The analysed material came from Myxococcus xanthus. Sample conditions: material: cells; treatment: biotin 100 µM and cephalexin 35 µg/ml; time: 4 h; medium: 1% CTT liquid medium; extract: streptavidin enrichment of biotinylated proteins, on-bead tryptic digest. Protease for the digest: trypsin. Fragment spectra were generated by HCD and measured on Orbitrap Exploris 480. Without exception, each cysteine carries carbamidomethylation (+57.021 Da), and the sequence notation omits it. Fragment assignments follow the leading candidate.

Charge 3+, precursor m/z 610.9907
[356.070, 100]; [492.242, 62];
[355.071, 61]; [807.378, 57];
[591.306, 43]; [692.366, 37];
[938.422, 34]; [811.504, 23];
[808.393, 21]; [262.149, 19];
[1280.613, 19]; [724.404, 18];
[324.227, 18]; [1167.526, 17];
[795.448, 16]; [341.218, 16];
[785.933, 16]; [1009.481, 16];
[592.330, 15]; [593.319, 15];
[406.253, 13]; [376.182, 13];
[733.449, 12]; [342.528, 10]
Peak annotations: y2 at 262.149 | y4 at 492.242 | y5 at 591.306 | y6 at 692.366 | y7 at 807.378 | y8 at 938.422 | y9 at 1009.481 | y11 at 1167.526 | y12 at 1280.613 | b3 at 341.218 | b7-H2O at 733.449 | int IPL at 324.227
Best hit: LNIPLLSAAMDTVTESR
P(correct): 99%
Mods: none; Molecular formula: C78H135N21O27S; Theoretical neutral mass: 1829.9557 Da; Mass error: -3.0 ppm; Organism: Myxococcus xanthus; Measured neutral mass: 1829.950 Da; Residues the ladder does not order: L1-I3, P4-L5, S7-A8, T14-E15, S16-R17